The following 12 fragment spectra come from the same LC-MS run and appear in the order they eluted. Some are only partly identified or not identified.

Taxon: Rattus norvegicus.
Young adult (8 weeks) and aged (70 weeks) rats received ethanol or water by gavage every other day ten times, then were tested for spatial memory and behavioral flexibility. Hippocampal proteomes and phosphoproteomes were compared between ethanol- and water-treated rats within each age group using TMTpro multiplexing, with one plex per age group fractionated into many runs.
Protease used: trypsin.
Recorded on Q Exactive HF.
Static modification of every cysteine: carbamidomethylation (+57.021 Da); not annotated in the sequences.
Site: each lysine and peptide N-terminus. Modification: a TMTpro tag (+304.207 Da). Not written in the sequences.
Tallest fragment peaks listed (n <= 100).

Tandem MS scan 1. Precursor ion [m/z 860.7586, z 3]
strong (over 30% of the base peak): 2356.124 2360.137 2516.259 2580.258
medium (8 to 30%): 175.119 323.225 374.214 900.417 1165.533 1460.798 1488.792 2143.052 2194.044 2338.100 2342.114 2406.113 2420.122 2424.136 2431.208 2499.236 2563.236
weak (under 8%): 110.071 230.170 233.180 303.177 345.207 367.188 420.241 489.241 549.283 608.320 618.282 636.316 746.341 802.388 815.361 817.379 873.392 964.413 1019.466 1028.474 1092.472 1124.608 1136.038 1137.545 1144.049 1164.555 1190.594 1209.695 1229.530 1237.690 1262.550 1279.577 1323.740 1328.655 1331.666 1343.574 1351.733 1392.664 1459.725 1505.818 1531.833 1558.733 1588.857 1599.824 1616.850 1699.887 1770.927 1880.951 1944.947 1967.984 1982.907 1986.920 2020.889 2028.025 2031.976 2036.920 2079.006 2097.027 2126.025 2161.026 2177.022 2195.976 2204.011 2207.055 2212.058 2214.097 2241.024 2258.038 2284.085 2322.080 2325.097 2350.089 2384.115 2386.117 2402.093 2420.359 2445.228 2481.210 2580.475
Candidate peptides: not identified
Measured neutral mass: 2579.254 Da

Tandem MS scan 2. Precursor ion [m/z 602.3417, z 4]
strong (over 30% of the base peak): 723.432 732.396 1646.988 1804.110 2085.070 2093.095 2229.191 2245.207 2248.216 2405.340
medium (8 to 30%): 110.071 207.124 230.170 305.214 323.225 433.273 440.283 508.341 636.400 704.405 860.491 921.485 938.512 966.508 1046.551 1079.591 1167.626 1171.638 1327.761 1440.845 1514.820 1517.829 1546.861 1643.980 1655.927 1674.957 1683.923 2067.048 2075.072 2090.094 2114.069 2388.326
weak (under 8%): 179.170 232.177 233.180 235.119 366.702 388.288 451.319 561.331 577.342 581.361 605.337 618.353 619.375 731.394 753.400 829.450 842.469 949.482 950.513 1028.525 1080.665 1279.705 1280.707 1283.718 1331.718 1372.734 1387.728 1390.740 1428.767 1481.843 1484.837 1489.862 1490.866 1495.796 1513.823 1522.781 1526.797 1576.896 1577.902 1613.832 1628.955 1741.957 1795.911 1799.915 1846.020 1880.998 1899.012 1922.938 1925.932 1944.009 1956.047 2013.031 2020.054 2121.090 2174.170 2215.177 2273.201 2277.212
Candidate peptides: none found
Measured neutral mass: 2405.338 Da

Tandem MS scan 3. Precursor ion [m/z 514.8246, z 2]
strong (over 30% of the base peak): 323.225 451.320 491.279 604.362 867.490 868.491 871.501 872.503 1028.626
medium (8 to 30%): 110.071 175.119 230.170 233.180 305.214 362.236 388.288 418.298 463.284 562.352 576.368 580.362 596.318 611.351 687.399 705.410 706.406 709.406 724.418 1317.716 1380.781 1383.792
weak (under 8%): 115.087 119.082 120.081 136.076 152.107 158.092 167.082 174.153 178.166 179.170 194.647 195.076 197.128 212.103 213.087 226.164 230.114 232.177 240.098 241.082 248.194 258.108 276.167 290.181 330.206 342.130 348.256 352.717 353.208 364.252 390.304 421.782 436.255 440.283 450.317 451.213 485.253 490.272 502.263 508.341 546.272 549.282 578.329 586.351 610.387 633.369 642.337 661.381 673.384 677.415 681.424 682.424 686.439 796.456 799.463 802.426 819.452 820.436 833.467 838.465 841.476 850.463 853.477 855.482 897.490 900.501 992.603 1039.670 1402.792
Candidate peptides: no reliable match
Measured neutral mass: 1027.635 Da

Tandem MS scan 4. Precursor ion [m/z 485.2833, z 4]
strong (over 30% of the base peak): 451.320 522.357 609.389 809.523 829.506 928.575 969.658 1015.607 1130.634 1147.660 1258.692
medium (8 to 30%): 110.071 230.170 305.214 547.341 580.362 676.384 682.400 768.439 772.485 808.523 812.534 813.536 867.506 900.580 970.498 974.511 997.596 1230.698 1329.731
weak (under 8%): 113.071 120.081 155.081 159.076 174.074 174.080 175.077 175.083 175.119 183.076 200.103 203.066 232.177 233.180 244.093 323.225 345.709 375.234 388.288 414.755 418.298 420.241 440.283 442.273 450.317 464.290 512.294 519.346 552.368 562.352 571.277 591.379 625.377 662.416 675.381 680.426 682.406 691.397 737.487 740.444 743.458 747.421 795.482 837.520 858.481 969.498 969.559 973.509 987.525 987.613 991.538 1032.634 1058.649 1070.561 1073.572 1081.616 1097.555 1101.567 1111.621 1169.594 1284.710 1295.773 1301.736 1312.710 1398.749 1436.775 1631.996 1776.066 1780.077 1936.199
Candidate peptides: unassigned
Measured neutral mass: 1937.104 Da

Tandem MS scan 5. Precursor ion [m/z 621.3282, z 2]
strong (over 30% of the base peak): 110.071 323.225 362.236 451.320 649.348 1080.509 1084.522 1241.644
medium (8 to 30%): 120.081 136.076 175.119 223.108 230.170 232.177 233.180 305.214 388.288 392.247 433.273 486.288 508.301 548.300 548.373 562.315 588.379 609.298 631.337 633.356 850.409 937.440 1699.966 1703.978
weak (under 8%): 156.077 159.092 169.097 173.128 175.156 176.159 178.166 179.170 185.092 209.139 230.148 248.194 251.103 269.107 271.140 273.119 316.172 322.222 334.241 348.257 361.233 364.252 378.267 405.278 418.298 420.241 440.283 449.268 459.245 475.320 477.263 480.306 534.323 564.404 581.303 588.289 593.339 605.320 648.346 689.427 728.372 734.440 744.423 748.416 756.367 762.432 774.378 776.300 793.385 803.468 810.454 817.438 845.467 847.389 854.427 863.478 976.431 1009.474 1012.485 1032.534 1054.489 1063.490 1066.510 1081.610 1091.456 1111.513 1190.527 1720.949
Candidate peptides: no confident match
Measured neutral mass: 1240.642 Da

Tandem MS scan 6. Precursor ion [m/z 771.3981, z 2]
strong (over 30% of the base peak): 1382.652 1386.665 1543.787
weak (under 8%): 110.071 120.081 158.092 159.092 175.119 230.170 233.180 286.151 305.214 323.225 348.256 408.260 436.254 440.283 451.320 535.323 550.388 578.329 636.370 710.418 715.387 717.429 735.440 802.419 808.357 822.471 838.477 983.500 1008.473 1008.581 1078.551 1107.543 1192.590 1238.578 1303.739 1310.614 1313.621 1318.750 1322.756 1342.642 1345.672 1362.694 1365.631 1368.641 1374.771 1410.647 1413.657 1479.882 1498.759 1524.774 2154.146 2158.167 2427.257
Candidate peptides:
- MVTVSCWAGAR - 0.90
Formula: C60[13C]7H109N17[15N]2O18S2 | Measured neutral mass: 1540.782 Da | Stretches of unproven order: C6-A10
Ions assigned: 436.254 = b1, 175.119 = y1, 305.214 = cleaved tag, 636.370 = b3, 535.323 = b2, 159.092 = W immonium, 735.440 = b4, 822.471 = b5, 408.260 = a1, 158.092 = y1-17, 717.429 = b4-18, 286.151 = y3-17

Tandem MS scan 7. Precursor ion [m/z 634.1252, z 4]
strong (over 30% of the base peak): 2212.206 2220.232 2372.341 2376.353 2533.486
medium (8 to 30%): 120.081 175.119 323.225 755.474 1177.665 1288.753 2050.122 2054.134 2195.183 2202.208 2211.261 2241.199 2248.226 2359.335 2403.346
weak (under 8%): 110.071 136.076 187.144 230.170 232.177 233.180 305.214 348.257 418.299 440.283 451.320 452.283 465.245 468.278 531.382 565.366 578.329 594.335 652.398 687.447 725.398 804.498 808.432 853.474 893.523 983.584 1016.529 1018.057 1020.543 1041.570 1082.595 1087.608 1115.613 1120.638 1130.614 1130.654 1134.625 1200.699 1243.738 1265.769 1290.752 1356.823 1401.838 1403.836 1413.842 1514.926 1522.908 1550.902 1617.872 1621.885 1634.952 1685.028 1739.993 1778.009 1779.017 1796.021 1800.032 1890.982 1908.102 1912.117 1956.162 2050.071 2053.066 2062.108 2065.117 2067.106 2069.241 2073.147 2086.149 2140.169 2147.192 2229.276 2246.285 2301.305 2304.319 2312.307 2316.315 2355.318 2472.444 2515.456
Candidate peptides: no confident match
Measured neutral mass: 2532.472 Da

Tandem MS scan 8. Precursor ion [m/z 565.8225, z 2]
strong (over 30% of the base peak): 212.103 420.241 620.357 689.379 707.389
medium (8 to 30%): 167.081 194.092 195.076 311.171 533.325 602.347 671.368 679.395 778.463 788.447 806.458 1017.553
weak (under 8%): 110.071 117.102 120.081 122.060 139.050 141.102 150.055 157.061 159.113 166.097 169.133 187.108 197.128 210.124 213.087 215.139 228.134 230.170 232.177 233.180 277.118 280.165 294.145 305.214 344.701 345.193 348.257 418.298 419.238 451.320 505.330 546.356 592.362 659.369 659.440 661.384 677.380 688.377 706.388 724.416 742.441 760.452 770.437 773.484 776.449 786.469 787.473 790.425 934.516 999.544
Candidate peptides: unidentified
Measured neutral mass: 1129.630 Da

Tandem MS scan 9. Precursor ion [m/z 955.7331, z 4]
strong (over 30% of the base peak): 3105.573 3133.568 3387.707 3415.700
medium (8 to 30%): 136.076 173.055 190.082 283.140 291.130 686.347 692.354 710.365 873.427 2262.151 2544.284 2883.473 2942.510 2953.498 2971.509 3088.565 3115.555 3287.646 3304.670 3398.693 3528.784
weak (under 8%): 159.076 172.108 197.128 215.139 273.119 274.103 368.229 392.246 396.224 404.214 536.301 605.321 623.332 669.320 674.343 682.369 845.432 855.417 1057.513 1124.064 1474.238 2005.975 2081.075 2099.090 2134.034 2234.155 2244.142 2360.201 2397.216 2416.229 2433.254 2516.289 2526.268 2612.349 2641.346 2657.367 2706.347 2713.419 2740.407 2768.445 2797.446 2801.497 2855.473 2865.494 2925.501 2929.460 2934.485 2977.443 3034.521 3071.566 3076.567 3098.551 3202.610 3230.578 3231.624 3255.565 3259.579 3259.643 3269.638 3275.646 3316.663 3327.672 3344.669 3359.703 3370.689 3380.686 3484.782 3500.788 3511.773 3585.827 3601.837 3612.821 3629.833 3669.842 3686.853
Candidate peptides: unidentified
Measured neutral mass: 3818.903 Da

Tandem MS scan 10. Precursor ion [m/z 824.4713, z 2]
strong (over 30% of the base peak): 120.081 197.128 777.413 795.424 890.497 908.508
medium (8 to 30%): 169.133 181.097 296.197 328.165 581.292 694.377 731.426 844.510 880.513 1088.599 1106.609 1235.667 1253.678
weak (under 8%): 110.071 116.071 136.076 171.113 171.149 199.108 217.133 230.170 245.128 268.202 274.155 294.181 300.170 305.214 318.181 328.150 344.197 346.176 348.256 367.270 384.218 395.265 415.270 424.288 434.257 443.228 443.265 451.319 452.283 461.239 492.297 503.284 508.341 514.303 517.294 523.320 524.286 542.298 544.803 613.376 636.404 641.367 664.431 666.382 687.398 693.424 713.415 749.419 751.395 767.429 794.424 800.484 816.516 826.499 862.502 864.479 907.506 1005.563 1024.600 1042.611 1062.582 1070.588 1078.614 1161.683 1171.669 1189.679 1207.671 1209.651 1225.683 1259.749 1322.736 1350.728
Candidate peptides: none found
Measured neutral mass: 1646.928 Da

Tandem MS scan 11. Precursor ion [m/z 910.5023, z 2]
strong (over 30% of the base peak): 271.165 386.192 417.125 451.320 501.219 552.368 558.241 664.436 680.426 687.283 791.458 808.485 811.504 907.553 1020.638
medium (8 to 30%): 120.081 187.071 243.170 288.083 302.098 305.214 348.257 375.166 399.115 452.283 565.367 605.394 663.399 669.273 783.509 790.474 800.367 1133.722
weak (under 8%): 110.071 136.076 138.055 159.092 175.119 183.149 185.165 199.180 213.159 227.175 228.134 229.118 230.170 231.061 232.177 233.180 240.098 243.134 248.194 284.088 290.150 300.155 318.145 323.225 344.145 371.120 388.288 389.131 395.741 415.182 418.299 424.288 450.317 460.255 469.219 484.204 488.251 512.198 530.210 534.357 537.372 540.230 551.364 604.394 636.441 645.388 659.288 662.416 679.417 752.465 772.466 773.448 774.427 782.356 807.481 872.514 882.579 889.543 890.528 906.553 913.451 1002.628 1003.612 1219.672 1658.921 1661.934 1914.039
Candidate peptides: none found
Measured neutral mass: 1818.990 Da

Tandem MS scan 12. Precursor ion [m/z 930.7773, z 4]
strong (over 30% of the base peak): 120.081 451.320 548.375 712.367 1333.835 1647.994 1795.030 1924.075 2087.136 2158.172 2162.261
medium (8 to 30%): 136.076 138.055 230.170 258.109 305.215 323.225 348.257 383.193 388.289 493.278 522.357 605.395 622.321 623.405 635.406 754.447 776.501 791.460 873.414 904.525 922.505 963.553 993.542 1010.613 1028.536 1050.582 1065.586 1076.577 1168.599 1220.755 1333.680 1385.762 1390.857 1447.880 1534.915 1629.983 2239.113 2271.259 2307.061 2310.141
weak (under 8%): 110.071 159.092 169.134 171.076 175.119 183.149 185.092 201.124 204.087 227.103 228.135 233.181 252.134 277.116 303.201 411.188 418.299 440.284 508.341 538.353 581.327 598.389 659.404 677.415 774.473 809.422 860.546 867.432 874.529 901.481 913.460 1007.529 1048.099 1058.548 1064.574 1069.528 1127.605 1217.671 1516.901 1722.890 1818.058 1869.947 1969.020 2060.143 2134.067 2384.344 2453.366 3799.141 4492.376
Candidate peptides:
- EFMPPGLQELIPFVKPAPIDQEPSK - 0.99
Formula: C155[13C]21H278N32[15N]6O46S | Measured neutral mass: 3719.080 Da | Stretches of unproven order: E1-F2, P5-L7, Q8-E9, L10-V14, P16-A17, P18-I19, D20-E22
Ions assigned: 451.320 = y1, 712.367 = b3, 120.081 = F immonium, 635.406 = y3, 1333.680 = b9, 305.215 = cleaved tag, 1076.577 = b7, 1385.762 = y10, 809.422 = b4, 1818.058 = y11, 581.327 = b2, 1217.671 = y8, 538.353 = y2, 1007.529 = y6
Probable co-eluting peptide: SGEKPLLGGSLM[+15.9949]EYAILSAIAAMNEPK [z=4] - 548.375 = y2, 677.415 = y3, 791.460 = y4, 922.505 = y5, 993.542 = y6, 1010.613 = b4, 1064.574 = y7, 1220.755 = b6, 1333.835 = b7, 1390.857 = b8, 1447.880 = b9, 1534.915 = b10, 1647.994 = b11, 1795.030 = b12, 1924.075 = b13, 2087.136 = b14, 2158.172 = b15, 2271.259 = b16, 2384.344 = b17